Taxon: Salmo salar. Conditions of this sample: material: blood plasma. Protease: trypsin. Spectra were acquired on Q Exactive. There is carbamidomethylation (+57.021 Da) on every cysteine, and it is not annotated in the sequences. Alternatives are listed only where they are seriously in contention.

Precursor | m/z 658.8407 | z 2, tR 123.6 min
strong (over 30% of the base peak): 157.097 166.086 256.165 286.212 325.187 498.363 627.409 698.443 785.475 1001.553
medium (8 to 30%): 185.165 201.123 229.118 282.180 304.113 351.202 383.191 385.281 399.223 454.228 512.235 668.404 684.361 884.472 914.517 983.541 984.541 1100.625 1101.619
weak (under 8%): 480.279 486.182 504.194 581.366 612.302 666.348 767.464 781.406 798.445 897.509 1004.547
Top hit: EVLGVEGPIDAAF - fairly confident, 85%
Calculated monoisotopic mass: 1315.6660 Da
Mass error: +0.7 ppm
Intensity explained: 12%
Bonds covered: 5 of 12
Neutral mass: 1315.667 Da
Peptide ends: one end was not made by the enzyme
Interpreted peaks:
166.086: y1
229.118: b2
399.223: b4
684.361: b7
781.406: b8
480.279: b5-H2O
666.348: b7-H2O
201.123: a2